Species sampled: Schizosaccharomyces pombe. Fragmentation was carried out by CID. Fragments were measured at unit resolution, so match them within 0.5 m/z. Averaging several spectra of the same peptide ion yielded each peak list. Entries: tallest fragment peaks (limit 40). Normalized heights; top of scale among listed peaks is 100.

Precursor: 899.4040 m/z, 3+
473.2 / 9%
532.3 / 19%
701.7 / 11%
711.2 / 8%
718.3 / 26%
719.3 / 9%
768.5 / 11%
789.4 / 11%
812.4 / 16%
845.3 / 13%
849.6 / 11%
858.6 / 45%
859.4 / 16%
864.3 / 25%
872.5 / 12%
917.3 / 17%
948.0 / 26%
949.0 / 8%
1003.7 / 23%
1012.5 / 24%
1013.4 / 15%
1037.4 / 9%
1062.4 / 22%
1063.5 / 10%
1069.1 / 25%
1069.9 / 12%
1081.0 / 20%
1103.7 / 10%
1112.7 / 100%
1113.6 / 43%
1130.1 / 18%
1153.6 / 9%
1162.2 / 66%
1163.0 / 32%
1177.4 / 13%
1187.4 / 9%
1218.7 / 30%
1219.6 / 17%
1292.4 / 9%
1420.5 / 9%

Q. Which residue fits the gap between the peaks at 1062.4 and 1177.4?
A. Gap 115.0: aspartate (D), residue mass 115.0.

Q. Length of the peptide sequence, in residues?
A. Its length is 22 residues.

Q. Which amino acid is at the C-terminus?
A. K = lysine.

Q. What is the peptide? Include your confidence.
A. {"YPIVSIEDPFDQDDWSAWTHM[Oxidation]K": 0.99}

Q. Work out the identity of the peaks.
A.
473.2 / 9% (b4)
532.3 / 19% (unknown)
701.7 / 11% (y11-18^2)
711.2 / 8% (y11^2)
718.3 / 26% (y5)
719.3 / 9% (y5 isotope)
768.5 / 11% (y12^2)
789.4 / 11% (y6)
812.4 / 16% (unknown)
845.3 / 13% (y21^3)
849.6 / 11% (unknown)
858.6 / 45% (unknown)
859.4 / 16% (unknown)
864.3 / 25% (unknown)
872.5 / 12% (unknown)
917.3 / 17% (b8)
948.0 / 26% (y15^2)
949.0 / 8% (unknown)
1003.7 / 23% (unknown)
1012.5 / 24% (y16^2)
1013.4 / 15% (unknown)
1037.4 / 9% (unknown)
1062.4 / 22% (y8)
1063.5 / 10% (y8 isotope)
1069.1 / 25% (y17^2)
1069.9 / 12% (unknown)
1081.0 / 20% (unknown)
1103.7 / 10% (unknown)
1112.7 / 100% (y18^2)
1113.6 / 43% (unknown)
1130.1 / 18% (unknown)
1153.6 / 9% (unknown)
1162.2 / 66% (y19^2)
1163.0 / 32% (unknown)
1177.4 / 13% (y9)
1187.4 / 9% (unknown)
1218.7 / 30% (y20^2)
1219.6 / 17% (unknown)
1292.4 / 9% (y10)
1420.5 / 9% (y11)

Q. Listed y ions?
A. y5, y6, y8, y9, y10, y11, y12, y15, y16, y17, y18, y19, y20 and y21.

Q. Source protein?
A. Enolase 1-1 (eno101, P40370), residues 289 to 310.

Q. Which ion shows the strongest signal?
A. Ion y18^2 is the peak at m/z 1112.7: the last 18 residues (SIEDPFDQDDWSAWTHMK), charge 2+.